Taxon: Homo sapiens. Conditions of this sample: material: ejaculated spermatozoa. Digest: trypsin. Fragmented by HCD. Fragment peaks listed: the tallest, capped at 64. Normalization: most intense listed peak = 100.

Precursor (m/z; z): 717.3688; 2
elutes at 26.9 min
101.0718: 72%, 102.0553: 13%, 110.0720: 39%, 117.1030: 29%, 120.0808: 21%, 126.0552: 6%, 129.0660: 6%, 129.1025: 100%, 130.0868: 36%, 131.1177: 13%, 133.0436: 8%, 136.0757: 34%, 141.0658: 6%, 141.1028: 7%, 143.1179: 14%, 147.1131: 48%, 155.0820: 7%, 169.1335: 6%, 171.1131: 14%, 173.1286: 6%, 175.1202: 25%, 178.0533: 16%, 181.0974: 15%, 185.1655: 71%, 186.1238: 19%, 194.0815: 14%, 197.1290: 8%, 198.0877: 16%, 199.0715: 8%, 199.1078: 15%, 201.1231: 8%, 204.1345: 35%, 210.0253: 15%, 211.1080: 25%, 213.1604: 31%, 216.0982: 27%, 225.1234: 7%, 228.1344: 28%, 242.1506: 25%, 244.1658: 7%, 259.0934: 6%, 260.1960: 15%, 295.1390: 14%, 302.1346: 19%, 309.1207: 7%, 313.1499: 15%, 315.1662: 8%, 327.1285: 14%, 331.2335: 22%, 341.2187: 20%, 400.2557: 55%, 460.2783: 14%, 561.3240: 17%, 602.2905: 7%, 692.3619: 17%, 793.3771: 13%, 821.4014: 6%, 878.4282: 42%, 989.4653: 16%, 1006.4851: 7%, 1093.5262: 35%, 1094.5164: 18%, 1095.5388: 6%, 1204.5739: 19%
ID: VLQSQGEMTEAIK
Estimated confidence: almost certain
Alternatives: none
Modified residues: none | Chemical formula: C60H104N16O22S | From protein: Tetratricopeptide repeat protein 29 (TTC29, Q8NA56) | Residues: 323-335 | Organism: Homo sapiens | Neutral mass: 1432.723 Da | Order not shown by the fragments: V1-L2
Labelled peaks:
- 129.1025: y1-H2O+
- 101.0718: Q immonium
- 185.1655: a2+
- 147.1131: y1+
- 878.4282: y8+
- 130.0868: y1-NH3+
- 1093.5262: y10+
- 213.1604: b2+
- 331.2335: y3+
- 341.2187: b3+
- 302.1346: int(TEA)
- 692.3619: y6+
- 561.3240: y5+
- 989.4653: y9-NH3+
- 260.1960: y2+
- 460.2783: y4+
- 102.0553: E immonium
- 1006.4851: y9+
- 602.2905: y11-H2O++
- 821.4014: y7+